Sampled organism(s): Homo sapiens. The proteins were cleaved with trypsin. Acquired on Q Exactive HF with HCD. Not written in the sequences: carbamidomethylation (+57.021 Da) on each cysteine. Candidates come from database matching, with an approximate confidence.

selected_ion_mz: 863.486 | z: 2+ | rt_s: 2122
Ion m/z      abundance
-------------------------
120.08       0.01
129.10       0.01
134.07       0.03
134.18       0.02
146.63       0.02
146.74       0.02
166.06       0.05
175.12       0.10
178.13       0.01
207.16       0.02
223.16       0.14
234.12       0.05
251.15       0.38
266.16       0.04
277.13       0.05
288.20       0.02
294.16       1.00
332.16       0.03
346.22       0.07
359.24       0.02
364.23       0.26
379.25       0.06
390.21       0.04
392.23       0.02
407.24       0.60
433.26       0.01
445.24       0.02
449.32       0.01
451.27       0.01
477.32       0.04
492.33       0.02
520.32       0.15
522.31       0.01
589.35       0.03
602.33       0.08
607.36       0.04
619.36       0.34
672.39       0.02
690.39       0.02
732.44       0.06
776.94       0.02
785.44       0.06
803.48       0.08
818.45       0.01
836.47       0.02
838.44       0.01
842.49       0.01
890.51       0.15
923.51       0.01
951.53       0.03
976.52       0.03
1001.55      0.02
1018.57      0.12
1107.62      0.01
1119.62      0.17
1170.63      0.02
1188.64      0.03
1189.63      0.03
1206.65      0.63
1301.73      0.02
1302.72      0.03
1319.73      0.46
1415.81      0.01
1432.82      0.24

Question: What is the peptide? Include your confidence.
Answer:
1. [+43.0058]-IHLISTQSAIPYALR, probability 90%

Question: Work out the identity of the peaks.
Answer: 294.16 (b2), 1206.65 (y11), 407.24 (b3), 1319.73 (y12), 251.15 (internal-HL), 619.36 (y5), 364.23 (internal-HLI), 1432.82 (y13), 1119.62 (y10), 890.51 (y8), 520.32 (b4), 223.16 (internal-HL-CO), 1018.57 (y9), 175.12 (y1), 602.33 (y5-NH3), 803.48 (y7), 785.44 (y14++), 732.44 (y6), 379.25 (a3), 266.16 (a2), 607.36 (b5), 332.16 (internal-PYA), 976.52 (b9-H2O), 589.35 (b5-H2O), 1189.63 (y11-NH3), 1188.64 (y11-H2O), 359.24 (y3), 492.33 (a4), 288.20 (y2), 1001.55 (y9-NH3), 1301.73 (y12-H2O), 690.39 (b6-H2O), 836.47 (b7), 445.24 (internal-AIPY), 1107.62 (b10), 451.27 (internal-HLIS), 522.31 (y4), 818.45 (b7-H2O), 129.10 (a1)

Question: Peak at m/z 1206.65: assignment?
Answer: m/z: 1206.65 | Ion: y11 | Description: the last 11 residues (STQSAIPYALR), charge 1+

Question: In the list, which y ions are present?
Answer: y1, y2, y3, y4, y5, y6, y7, y8, y9, y10, y11, y12, y13 and y14.